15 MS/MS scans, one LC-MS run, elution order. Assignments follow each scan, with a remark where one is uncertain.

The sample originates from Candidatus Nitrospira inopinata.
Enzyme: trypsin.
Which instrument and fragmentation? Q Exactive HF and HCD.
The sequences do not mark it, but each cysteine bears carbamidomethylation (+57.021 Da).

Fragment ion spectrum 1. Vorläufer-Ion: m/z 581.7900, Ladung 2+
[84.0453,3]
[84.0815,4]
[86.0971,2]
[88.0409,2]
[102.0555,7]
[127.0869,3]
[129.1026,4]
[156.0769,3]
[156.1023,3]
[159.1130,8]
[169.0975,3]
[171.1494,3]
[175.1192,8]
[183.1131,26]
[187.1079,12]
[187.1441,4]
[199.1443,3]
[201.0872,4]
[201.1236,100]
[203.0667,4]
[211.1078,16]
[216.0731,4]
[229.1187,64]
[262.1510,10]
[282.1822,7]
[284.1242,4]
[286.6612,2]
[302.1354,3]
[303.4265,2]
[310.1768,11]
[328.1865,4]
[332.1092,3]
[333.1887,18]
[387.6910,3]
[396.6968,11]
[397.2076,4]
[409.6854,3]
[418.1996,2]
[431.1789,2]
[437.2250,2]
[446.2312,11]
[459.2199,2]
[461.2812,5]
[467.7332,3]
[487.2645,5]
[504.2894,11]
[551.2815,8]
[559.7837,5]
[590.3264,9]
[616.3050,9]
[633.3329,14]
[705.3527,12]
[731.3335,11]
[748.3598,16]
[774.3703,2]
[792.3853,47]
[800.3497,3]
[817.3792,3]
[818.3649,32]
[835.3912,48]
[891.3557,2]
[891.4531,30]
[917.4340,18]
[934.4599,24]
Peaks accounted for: 175.1192: y1 +R, 262.1510: y2 +S, 333.1887: y3 +A, 504.2894: y4 +K[Carbamyl], 633.3329: y5 +E, 748.3598: y6 +D, 835.3912: y7 +S, 418.1996: y7^2, 934.4599: y8 +V, 467.7332: y8^2, 229.1187: b2 +EV, 328.1865: b3 +V, 487.2645: y4-NH3, 616.3050: y5-NH3, 731.3335: y6-NH3, 817.3792: y7-H2O, 818.3649: y7-NH3, 409.6854: y7-NH3^2, 917.4340: y8-NH3, 459.2199: y8-NH3^2, 211.1078: b2-H2O, 310.1768: b3-H2O, 397.2076: b4-H2O, 102.0555: a1, 201.1236: a2, 159.1130: internal VS-CO, 169.0975: internal VS-H2O, 171.1494: internal VV-CO, 187.1079: internal VS, 199.1443: internal VV, 203.0667: internal SD, 284.1242: internal VSD-H2O, 302.1354: internal VSD, 332.1092: internal SDE, 431.1789: internal VSDE, 84.0453: imm(E-H2O), 88.0409: imm(D)
Candidate: EVVSDEK[Carbamyl]ASR
Probability: 90%
Calculated monoisotopic mass: 1161.5626 Da
Error: +2.5 ppm
Matched intensity: 69%

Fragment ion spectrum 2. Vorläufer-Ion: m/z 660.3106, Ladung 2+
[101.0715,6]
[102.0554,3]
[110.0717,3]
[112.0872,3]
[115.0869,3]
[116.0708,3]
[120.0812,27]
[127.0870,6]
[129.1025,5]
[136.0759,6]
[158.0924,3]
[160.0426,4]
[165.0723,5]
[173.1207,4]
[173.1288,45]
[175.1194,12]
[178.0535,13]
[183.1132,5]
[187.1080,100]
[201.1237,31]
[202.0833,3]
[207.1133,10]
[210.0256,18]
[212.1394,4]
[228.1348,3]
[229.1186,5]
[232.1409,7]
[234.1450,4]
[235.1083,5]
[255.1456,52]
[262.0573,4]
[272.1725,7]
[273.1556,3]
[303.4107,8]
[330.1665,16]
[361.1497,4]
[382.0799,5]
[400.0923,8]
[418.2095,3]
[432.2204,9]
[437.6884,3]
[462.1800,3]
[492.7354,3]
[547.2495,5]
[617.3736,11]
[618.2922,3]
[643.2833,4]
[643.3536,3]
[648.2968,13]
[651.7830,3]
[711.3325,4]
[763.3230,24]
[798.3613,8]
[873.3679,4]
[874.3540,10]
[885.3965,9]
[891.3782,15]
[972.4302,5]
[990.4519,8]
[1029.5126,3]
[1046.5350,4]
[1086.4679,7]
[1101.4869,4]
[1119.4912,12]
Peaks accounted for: 175.1194: y1 +R, 232.1409: y2 +G, 432.2204: y4 +AE, 547.2495: y5 +D, 648.2968: y6 +T, 763.3230: y7 +N[Deamidated], 891.3782: y8 +Q, 990.4519: y9 +V, 1119.4912: y10 +E, 201.1237: b2 +TV, 330.1665: b3 +E, 158.0924: y1-NH3, 873.3679: y8-H2O, 874.3540: y8-NH3, 1101.4869: y10-H2O, 183.1132: b2-H2O, 173.1288: a2, 101.0715: imm(Q), 102.0554: imm(E), 112.0872: imm(R-NH3)
Candidate: TVEVQN[Deamidated]TDAEGR
Probability: 99%
Calculated monoisotopic mass: 1318.6001 Da
Error: +5.0 ppm
Matched intensity: 37%

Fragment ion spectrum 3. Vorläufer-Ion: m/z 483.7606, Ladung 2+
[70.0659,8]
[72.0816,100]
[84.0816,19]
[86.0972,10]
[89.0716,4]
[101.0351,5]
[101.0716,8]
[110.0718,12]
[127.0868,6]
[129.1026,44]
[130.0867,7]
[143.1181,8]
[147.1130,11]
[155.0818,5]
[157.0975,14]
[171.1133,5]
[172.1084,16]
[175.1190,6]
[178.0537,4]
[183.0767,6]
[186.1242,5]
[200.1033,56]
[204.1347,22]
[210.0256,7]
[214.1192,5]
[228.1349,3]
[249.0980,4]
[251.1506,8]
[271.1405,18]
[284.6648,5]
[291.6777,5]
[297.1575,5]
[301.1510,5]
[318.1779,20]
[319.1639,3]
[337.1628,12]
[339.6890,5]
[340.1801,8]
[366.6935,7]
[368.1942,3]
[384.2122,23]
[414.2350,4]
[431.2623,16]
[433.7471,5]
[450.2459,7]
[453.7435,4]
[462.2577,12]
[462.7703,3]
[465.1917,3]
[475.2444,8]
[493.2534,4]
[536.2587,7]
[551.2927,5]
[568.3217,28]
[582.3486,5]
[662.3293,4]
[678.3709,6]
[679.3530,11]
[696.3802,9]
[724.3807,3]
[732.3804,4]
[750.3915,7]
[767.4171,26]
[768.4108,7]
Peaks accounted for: 147.1130: y1 +K, 204.1347: y2 +G, 318.1779: y3 +N, 431.2623: y4 +L, 568.3217: y5 +H, 284.6648: y5^2, 696.3802: y6 +Q, 767.4171: y7 +A, 384.2122: y7^2, 433.7471: y8^2 +V, 101.0351: b1 +[Carbamyl]-G, 200.1033: b2 +V, 271.1405: b3 +A, 536.2587: b5 +QH, 129.1026: y1-H2O, 130.0867: y1-NH3, 186.1242: y2-H2O, 301.1510: y3-NH3, 414.2350: y4-NH3, 551.2927: y5-NH3, 679.3530: y6-NH3, 340.1801: y6-NH3^2, 750.3915: y7-NH3, 172.1084: a2, 475.2444: prec-NH3^2, 143.1181: internal VA-CO, 171.1133: internal VA, 228.1349: internal LN, 251.1506: internal HL, 337.1628: internal AQH, 450.2459: internal AQHL, 493.2534: internal QHLN, 72.0816: imm(V), 84.0816: imm(K-NH3), 86.0972: imm(L/I), 101.0716: imm(Q), 110.0718: imm(H)
Candidate: [Carbamyl]-GVAQHLNGK
Probability: 90%
Calculated monoisotopic mass: 965.5043 Da
Error: +2.4 ppm
Matched intensity: 79%

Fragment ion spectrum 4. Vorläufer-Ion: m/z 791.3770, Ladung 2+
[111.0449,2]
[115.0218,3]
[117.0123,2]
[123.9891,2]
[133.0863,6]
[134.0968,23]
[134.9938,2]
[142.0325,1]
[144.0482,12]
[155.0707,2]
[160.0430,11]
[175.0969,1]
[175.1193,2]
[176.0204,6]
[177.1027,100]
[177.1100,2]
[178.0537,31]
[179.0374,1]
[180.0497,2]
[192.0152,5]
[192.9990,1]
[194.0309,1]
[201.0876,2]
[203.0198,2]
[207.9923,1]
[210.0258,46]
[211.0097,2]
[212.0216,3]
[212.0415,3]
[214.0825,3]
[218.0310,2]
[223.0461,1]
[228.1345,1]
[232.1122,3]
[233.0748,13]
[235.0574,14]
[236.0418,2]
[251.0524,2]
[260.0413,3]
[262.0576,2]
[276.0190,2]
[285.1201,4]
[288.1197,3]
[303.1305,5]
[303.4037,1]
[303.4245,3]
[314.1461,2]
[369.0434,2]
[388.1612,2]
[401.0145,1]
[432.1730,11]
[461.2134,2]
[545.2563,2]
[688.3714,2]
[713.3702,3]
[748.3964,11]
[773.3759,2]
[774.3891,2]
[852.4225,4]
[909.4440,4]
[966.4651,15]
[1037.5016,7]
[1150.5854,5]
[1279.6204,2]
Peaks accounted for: 175.1193: y1 +R, 852.4225: y8, 909.4440: y9 +G, 966.4651: y10 +G, 1037.5016: y11 +A, 1150.5854: y12 +L, 1279.6204: y13 +E, 303.1305: b3 +[Carbamyl]-TSA, 432.1730: b4 +E, 545.2563: b5 +L, 214.0825: b2-H2O, 285.1201: b3-H2O
Candidate: [Carbamyl]-TSAELAGGPYTGTGTR
Probability: 40%
Close rivals: none of these, 60%

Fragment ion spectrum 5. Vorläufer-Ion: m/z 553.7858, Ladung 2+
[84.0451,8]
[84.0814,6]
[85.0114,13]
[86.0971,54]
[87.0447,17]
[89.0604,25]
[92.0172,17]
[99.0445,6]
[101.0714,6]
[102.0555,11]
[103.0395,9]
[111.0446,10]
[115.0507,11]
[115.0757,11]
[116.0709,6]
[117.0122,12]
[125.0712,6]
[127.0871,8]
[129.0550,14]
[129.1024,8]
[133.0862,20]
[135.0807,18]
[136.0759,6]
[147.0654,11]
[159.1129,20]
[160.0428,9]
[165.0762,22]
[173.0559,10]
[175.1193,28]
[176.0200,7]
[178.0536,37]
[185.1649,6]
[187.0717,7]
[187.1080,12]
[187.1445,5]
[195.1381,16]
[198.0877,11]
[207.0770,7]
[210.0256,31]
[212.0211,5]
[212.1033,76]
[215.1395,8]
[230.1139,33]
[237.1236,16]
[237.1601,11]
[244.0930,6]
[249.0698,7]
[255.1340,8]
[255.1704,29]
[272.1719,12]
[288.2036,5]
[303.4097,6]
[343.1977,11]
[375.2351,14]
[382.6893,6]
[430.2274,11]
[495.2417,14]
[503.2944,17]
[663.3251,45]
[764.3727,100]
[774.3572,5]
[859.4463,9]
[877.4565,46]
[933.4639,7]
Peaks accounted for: 175.1193: y1 +R, 288.2036: y2 +I, 375.2351: y3 +S, 503.2944: y4 +Q, 663.3251: y5 +C, 764.3727: y6 +T, 382.6893: y6^2, 877.4565: y7 +L, 230.1139: b2 +[Carbamyl]-SV, 343.1977: b3 +L, 859.4463: y7-H2O, 430.2274: y7-H2O^2, 212.1033: b2-H2O, 187.1445: internal LT-CO, 215.1395: internal LT, 84.0451: imm(Q-NH3), 86.0971: imm(L/I), 101.0714: imm(Q)
Candidate: [Carbamyl]-SVLTCQSIR
Probability: 85%
Close rivals: none of these, 15%
Calculated monoisotopic mass: 1105.5550 Da
Error: +1.9 ppm
Matched intensity: 46%

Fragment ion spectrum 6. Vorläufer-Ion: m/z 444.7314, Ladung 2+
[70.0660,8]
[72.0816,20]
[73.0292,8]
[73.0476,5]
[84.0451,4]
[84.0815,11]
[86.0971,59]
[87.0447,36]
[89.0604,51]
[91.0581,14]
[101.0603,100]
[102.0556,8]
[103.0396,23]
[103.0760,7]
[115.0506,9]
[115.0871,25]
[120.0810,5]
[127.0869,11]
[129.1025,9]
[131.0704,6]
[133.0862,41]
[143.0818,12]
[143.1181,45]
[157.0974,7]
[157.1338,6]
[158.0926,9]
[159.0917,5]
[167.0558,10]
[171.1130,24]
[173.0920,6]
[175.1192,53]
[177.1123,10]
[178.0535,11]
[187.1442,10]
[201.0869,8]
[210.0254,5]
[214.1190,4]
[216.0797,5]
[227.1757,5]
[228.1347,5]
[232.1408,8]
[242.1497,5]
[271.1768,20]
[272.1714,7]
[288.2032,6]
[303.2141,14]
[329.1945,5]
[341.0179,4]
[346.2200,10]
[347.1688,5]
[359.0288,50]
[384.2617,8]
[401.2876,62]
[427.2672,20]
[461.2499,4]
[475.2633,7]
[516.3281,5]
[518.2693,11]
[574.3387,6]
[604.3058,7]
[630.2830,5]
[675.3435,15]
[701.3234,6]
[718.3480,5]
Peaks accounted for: 175.1192: y1 +R, 346.2200: y2 +K[Carbamyl], 461.2499: y3 +D, 518.2693: y4 +G, 718.3480: y6 +AE, 171.1130: b2 +GL, 242.1497: b3 +A, 158.0926: y1-NH3, 329.1945: y2-NH3, 630.2830: y5-NH3, 701.3234: y6-NH3, 143.1181: a2, 84.0451: imm(E-H2O), 86.0971: imm(L/I), 102.0556: imm(E)
Candidate: GLAEGDK[Carbamyl]R
Probability: 90%
Calculated monoisotopic mass: 887.4461 Da
Error: +2.4 ppm
Matched intensity: 26%

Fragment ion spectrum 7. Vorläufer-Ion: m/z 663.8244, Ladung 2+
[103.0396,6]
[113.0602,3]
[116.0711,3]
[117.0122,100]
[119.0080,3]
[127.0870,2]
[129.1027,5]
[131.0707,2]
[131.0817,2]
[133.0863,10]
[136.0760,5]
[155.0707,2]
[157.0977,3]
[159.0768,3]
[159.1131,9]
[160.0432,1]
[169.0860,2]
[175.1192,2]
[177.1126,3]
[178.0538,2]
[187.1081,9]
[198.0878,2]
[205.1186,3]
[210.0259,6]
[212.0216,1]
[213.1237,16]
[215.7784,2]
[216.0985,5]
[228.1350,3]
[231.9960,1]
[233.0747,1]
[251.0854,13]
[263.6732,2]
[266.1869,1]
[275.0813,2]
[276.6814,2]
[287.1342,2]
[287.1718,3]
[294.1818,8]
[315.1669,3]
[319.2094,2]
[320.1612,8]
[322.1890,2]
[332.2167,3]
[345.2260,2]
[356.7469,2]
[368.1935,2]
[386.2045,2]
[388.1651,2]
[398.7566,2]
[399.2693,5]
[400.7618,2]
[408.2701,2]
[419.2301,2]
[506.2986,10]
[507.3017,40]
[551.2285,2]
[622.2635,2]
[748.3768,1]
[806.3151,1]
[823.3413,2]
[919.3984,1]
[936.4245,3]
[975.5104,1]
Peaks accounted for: 205.1186: y2 +VS, 159.0768: b2 +SA, 216.0985: b3 +G, 315.1669: b4 +V, 386.2045: b5 +A, 823.3413: b8 +YCN, 936.4245: b9 +L, 187.1081: y2-H2O, 198.0878: b3-H2O, 368.1935: b5-H2O, 806.3151: b8-NH3, 919.3984: b9-NH3, 131.0817: a2, 287.1718: a4, 136.0760: imm(Y)
Candidate: SAGVAYCNLVSVS
Probability: 90%
Calculated monoisotopic mass: 1325.6286 Da
Error: +4.3 ppm
Matched intensity: 14%

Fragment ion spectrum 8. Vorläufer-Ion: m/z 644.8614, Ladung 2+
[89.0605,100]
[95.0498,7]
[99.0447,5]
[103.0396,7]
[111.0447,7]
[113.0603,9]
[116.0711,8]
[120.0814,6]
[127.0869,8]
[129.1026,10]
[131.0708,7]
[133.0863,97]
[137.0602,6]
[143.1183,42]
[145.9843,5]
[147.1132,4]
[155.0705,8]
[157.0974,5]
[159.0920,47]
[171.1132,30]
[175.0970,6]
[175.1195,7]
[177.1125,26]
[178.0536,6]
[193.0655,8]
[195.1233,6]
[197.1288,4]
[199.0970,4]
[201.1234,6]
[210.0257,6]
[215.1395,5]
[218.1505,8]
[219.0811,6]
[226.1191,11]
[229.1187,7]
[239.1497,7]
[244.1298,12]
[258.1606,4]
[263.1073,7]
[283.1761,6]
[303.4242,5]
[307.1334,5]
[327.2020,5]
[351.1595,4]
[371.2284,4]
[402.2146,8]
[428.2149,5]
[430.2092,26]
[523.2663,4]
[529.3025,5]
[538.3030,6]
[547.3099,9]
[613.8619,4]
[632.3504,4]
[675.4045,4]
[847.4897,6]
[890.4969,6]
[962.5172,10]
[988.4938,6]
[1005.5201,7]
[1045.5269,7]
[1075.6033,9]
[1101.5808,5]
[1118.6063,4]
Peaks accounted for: no assignments
Candidate: unidentified

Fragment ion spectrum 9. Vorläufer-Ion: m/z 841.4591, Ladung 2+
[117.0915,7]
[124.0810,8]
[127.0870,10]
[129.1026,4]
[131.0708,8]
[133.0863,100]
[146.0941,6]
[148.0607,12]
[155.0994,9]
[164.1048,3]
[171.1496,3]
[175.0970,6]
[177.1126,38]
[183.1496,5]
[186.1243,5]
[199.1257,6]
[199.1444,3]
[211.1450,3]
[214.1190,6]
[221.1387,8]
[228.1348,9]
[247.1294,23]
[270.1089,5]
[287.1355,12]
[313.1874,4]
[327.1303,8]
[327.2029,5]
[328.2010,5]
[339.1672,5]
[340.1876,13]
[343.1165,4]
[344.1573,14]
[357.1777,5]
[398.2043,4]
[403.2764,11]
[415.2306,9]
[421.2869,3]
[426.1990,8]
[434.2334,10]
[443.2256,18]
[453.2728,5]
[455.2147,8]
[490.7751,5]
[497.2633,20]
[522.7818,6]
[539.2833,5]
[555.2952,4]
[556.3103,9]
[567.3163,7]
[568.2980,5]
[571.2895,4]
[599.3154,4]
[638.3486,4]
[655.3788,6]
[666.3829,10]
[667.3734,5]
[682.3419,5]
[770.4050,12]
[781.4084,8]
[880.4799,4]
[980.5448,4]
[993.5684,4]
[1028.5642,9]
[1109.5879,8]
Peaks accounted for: 148.0607: y1 +E, 247.1294: y2 +V, 287.1355: b2 +[Carbamyl]-DK, 344.1573: b3 +G, 443.2256: b4 +V, 556.3103: b5 +I, 655.3788: b6 +V, 770.4050: b7 +D, 434.2334: b8^2 +P, 980.5448: b9 +I, 490.7751: b9^2, 1109.5879: b10 +E, 555.2952: b10^2, 270.1089: b2-NH3, 327.1303: b3-NH3, 426.1990: b4-NH3, 539.2833: b5-NH3, 638.3486: b6-NH3, 415.2306: a4, 313.1874: internal NVV, 327.2029: internal LNV, 339.1672: internal ELN-H2O, 340.1876: internal PIE, 357.1777: internal ELN, 453.2728: internal PIEL, 455.2147: internal DPIE, 567.3163: internal PIELN, 666.3829: internal PIELNV
Candidate: [Carbamyl]-DKGVIVDPIELNVVE
Probability: 70%
Close rivals: DK[Carbamyl]GVIVDPIELNVVE, 15%

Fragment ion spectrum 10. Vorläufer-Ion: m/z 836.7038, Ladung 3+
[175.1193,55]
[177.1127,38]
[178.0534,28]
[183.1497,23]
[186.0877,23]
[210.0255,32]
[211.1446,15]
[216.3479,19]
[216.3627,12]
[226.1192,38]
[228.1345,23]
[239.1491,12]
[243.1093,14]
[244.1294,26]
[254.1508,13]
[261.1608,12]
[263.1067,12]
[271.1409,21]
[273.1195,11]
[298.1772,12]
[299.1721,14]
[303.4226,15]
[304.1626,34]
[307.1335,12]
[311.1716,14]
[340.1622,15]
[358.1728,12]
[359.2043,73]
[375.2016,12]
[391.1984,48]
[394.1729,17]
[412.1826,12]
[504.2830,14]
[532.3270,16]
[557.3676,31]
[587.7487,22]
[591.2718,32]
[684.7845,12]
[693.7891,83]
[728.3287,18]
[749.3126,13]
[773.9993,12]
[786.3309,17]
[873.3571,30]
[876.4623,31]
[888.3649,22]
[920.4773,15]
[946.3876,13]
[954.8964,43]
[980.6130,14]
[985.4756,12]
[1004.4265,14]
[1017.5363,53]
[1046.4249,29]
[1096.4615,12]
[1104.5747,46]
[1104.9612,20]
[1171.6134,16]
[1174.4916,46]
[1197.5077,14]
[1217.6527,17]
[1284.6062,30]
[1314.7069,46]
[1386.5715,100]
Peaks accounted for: 175.1193: y1 +R, 304.1626: y2 +E, 591.2718: y5 +GTE, 728.3287: y6 +H, 888.3649: y7 +C, 1046.4249: y9 +GT, 1174.4916: y11 +GA, 587.7487: y11^2, 1386.5715: y13 +PD, 693.7891: y13^2, 786.3309: y15^2 +GQ, 873.3571: y17^2 +SS, 954.8964: y18^2 +Y, 1004.4265: y19^2 +V, 1104.9612: y22^2 +GGS, 1197.5077: y24^2 +GQ, 299.1721: b3 +IGQ, 684.7845: y13-H2O^2, 749.3126: y14-NH3^2, 946.3876: y18-NH3^2, 1096.4615: y22-NH3^2, 186.0877: internal GAG, 226.1192: internal GSV-H2O, 243.1093: internal GQG, 244.1294: internal GSV, 273.1195: internal SGQ
Candidate: IGQGGSVYSSGQPDGAGTCHGTEER selected as M+1
Probability: 99%
Calculated monoisotopic mass: 2506.0779 Da
Matched intensity: 47%

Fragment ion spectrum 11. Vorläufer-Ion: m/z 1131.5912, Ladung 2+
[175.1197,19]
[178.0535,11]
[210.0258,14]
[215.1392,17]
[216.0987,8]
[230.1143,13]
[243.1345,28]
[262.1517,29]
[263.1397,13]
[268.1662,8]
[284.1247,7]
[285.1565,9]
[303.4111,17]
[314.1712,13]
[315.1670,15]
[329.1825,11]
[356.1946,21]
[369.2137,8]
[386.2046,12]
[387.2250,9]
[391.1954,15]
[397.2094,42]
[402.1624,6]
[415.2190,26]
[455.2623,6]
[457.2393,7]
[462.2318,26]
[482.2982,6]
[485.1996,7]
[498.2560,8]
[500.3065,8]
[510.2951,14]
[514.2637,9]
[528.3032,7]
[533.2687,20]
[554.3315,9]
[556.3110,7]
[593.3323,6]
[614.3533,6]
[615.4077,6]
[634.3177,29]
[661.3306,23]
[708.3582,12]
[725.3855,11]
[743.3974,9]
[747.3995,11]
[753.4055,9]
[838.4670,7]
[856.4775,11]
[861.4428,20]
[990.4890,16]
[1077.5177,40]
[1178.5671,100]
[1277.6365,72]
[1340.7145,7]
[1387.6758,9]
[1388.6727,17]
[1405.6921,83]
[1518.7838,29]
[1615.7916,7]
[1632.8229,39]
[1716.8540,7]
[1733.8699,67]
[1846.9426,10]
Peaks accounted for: 175.1197: y1 +R, 262.1517: y2 +S, 391.1954: y3 +E, 462.2318: y4 +A, 533.2687: y5 +A, 634.3177: y6 +T, 747.3995: y7 +L, 861.4428: y8 +N, 990.4890: y9 +E, 1077.5177: y10 +S, 1178.5671: y11 +T, 1277.6365: y12 +V, 1405.6921: y13 +Q, 1518.7838: y14 +L, 1632.8229: y15 +N, 1733.8699: y16 +T, 1846.9426: y17 +I, 243.1345: b2 +LE, 314.1712: b3 +A, 415.2190: b4 +T, 528.3032: b5 +I, 743.3974: b7 +TN, 856.4775: b8 +L, 1387.6758: y13-H2O, 1388.6727: y13-NH3, 1615.7916: y15-NH3, 1716.8540: y16-NH3, 397.2094: b4-H2O, 510.2951: b5-H2O, 725.3855: b7-H2O, 838.4670: b8-H2O, 215.1392: a2, 387.2250: a4, 500.3065: a5, 216.0987: internal TN, 329.1825: internal ITN, 356.1946: internal NLQ, 455.2623: internal NLQV, 457.2393: internal TNLQ
Candidate: LEATITNLQVTSENLTAAESR selected as M+1
Probability: 99%
Calculated monoisotopic mass: 2260.1547 Da
Matched intensity: 79%

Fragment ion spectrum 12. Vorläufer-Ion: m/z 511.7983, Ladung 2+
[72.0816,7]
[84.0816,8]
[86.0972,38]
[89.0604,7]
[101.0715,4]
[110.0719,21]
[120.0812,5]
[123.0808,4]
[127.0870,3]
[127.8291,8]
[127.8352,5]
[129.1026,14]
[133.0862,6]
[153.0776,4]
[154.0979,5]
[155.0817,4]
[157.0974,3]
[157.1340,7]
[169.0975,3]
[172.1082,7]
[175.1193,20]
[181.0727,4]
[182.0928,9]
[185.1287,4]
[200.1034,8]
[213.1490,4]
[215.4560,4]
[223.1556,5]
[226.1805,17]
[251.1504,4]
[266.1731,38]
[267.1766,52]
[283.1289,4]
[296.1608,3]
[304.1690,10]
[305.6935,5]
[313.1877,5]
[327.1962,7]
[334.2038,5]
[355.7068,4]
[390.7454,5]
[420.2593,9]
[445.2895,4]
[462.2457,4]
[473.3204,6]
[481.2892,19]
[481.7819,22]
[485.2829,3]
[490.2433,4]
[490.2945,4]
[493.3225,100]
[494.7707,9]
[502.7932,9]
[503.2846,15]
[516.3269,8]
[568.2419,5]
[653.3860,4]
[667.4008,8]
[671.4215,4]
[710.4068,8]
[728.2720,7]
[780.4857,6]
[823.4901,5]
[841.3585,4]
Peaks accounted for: 175.1193: y1 +R, 445.2895: y3 +VK[Carbamyl], 516.3269: y4 +A, 653.3860: y5 +H, 327.1962: y5^2, 710.4068: y6 +G, 355.7068: y6^2, 823.4901: y7 +L, 200.1034: b2 +QA, 313.1877: b3 +L, 182.0928: b2-H2O, 296.1608: b3-NH3, 490.2433: b5-NH3, 101.0715: a1, 172.1082: a2, 502.7932: prec-H2O^2, 503.2846: prec-NH3^2, 72.0816: imm(V), 86.0972: imm(L/I), 110.0719: imm(H)
Candidate: QALGHAVK[Carbamyl]R
Probability: 90%
Calculated monoisotopic mass: 1021.5781 Da
Error: +3.8 ppm
Matched intensity: 29%

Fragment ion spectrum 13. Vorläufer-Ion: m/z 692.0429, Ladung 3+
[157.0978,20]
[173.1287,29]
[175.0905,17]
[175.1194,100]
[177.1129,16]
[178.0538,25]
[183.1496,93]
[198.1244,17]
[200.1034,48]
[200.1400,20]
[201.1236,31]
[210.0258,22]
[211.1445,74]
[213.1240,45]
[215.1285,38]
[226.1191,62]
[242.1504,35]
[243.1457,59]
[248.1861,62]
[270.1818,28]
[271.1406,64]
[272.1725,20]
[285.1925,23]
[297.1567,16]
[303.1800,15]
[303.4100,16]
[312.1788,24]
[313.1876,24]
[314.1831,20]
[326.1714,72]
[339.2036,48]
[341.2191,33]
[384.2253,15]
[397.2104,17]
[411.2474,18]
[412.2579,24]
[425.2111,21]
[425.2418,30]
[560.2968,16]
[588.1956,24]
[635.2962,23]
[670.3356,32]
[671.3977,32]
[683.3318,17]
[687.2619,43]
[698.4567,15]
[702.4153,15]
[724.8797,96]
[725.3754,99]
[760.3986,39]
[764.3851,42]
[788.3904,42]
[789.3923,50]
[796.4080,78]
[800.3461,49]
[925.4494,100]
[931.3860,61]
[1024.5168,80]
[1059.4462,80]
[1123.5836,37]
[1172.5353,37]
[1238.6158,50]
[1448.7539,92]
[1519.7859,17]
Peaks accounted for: 175.1194: y1 +R, 312.1788: y2 +H, 411.2474: y3 +V, 725.3754: y6 +GQE, 796.4080: y7 +A, 925.4494: y8 +E, 1024.5168: y9 +V, 1123.5836: y10 +V, 1238.6158: y11 +D, 1448.7539: y13 +PI, 724.8797: y13^2, 1519.7859: y14 +A, 760.3986: y14^2, 243.1457: b2 +AK[Carbamyl], 314.1831: b3 +A, 226.1191: b2-NH3, 297.1567: b3-NH3, 425.2111: b5-NH3, 200.1034: internal AGA, 242.1504: internal GAI, 313.1876: internal AGAI, 326.1714: internal PID, 397.2104: internal APID, 425.2418: internal PIDV
Candidate: AK[Carbamyl]AGAIAPIDVVEAGQEVHR
Probability: 85%
Close rivals: none of these, 15%
Calculated monoisotopic mass: 2073.0967 Da
Error: +4.9 ppm
Matched intensity: 47%

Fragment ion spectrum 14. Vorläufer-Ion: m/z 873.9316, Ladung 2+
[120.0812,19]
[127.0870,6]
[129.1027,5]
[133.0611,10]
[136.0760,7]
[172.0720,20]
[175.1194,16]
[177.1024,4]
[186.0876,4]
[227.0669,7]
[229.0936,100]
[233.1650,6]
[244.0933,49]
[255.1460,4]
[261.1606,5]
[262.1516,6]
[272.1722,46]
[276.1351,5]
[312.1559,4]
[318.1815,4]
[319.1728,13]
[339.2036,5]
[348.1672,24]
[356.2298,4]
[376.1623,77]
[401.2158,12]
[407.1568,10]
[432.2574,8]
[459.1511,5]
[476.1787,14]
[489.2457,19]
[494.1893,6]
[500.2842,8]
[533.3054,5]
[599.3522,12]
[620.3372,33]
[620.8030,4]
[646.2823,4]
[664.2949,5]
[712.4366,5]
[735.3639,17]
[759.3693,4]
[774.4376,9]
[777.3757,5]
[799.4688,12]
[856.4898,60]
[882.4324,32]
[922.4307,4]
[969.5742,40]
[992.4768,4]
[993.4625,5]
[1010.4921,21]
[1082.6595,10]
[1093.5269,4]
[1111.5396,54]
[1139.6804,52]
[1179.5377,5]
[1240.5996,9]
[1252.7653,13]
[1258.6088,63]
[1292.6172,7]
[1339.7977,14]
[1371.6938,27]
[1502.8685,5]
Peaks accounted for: 175.1194: y1 +R, 262.1516: y2 +S, 319.1728: y3 +G, 432.2574: y4 +L, 533.3054: y5 +T, 620.3372: y6 +S, 735.3639: y7 +D, 882.4324: y8 +F, 1010.4921: y9 +Q, 1111.5396: y10 +T, 1258.6088: y11 +F, 1371.6938: y12 +L, 172.0720: b2 +[Carbamyl]-GA, 229.0936: b3 +G, 376.1623: b4 +F, 489.2457: b5 +L, 992.4768: y9-H2O, 993.4625: y9-NH3, 1093.5269: y10-H2O, 1240.5996: y11-H2O, 620.8030: y11-H2O^2, 348.1672: a4, 233.1650: internal FL-CO, 261.1606: internal FL, 276.1351: internal QF, 318.1815: internal GFL, 120.0812: imm(F)
Candidate: [Carbamyl]-GAGFLFTQFDSTLGSR
Probability: 90%
Calculated monoisotopic mass: 1745.8373 Da
Error: +6.5 ppm
Matched intensity: 56%

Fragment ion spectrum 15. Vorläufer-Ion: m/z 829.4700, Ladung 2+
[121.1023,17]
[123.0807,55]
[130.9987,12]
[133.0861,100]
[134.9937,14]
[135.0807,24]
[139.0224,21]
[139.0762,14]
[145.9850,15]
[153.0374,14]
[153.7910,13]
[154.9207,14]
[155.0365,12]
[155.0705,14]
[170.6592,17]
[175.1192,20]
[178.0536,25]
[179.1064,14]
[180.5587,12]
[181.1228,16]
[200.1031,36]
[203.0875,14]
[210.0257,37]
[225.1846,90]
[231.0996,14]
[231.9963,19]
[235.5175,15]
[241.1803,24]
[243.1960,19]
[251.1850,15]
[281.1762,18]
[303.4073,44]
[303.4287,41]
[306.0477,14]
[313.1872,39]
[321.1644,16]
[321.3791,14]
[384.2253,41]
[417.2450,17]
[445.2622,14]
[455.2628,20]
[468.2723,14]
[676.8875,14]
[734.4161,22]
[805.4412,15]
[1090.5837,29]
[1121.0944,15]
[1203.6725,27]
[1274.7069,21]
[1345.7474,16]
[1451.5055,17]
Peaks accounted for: 175.1192: y1 +R, 417.2450: y3 +IE, 734.4161: y6 +GFI, 1090.5837: y9 +QDL, 1203.6725: y10 +L, 1274.7069: y11 +A, 1345.7474: y12 +A, 200.1031: b2 +[Carbamyl]-GV, 313.1872: b3 +I, 384.2253: b4 +A, 455.2628: b5 +A
Candidate: [Carbamyl]-GVIAALQDLGFIIER
Probability: 85%
Close rivals: none of these, 15%
Calculated monoisotopic mass: 1656.9199 Da
Error: +3.3 ppm
Matched intensity: 24%